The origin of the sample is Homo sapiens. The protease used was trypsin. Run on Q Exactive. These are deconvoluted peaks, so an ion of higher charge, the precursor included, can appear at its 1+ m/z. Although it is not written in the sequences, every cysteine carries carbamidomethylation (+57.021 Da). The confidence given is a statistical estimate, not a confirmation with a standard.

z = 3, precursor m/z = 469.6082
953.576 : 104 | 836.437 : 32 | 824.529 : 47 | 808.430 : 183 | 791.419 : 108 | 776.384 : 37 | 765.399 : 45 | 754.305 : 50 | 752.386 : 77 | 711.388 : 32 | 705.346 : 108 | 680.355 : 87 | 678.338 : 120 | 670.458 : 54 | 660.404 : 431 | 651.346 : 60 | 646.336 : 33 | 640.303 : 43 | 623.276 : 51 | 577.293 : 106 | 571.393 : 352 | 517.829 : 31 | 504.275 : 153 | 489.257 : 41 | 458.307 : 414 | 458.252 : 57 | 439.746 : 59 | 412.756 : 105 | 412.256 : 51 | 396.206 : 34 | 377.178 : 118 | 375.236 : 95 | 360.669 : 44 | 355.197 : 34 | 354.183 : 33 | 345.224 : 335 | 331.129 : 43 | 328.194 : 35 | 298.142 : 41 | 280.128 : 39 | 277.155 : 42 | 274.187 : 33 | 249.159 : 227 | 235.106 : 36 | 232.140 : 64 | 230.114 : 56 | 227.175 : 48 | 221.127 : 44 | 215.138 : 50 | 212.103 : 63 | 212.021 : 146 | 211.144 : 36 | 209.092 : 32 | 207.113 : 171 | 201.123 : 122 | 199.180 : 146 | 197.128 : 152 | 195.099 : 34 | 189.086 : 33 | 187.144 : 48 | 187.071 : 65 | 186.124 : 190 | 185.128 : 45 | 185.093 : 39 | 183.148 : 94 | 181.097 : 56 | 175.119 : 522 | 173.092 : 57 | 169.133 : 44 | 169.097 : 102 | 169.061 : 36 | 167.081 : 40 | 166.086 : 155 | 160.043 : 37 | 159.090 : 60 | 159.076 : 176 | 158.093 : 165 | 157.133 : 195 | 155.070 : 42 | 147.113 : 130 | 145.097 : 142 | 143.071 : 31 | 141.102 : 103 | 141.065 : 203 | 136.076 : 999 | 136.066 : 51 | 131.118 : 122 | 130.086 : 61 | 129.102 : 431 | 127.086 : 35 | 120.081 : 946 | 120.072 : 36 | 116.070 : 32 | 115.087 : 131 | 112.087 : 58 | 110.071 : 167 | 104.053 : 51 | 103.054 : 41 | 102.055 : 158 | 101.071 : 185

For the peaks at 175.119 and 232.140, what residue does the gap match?
Gap 57.021: glycine (G), residue mass 57.021.

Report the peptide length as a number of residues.
Peptide length = 13 residues.

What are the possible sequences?
PNNKEGPVLILGR (99%)

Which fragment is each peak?
175.119: y_1, 232.140: y_2, 345.224: y_3, 458.307: y_4, 571.393: y_5, 670.458: y_6, 824.529: y_8, 953.576: y_9, 212.103: b_2, 640.303: b_6, 158.093: y_1-NH3, 328.194: y_3-NH3, 623.276: b_6-NH3, 360.669: b_7-NH3++, 102.055: E immonium, 112.087: R-NH3 immonium

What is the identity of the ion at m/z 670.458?
That's y_6 at m/z 670.458, in other words the last 6 residues (VLILGR), charge 1+.

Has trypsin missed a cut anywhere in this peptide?
1 skipped, after K4.